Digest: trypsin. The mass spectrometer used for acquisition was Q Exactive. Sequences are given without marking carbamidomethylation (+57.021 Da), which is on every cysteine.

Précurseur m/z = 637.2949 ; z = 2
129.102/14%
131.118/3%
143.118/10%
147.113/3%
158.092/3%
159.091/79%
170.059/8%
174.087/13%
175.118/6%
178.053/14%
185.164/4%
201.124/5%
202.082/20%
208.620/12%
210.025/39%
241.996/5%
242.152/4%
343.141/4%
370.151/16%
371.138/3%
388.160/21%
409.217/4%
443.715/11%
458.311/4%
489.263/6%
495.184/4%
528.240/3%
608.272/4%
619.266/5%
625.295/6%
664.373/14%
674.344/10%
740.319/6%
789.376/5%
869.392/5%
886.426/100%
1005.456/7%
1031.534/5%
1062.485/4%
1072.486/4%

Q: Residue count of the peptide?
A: Residues: 11.

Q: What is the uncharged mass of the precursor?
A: Evaluating 2 × (m/z − 1.00728) gives 1272.575 Da.

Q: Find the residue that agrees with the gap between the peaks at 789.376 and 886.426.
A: Difference 97.050, in line with proline (P) (residue mass 97.053).

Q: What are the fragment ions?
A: 147.113 = y1, 489.263 = y4, 674.344 = y6, 789.376 = y7, 886.426 = y8, 443.715 = y8^2, 202.082 = b2, 388.160 = b3, 129.102 = y1-H2O, 869.392 = y8-NH3, 528.240 = y9-NH3^2, 370.151 = b3-H2O, 371.138 = b3-NH3, 174.087 = a2, 625.295 = int. PDNANL, 159.091 = imm W

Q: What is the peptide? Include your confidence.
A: NSWPDNANLDK
Conf.: confident, 99%

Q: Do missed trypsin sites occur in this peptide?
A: Count: 0.

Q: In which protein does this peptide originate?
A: Catalase-peroxidase (katG, A0A9R0NXZ1), residues 153 to 163.

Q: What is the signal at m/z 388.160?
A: m/z 388.160 = b3; the first 3 residues (NSW), charge 1+.

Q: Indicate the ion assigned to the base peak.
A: The ion at m/z 886.426 is y8, corresponding to the last 8 residues (PDNANLDK), charge 1+.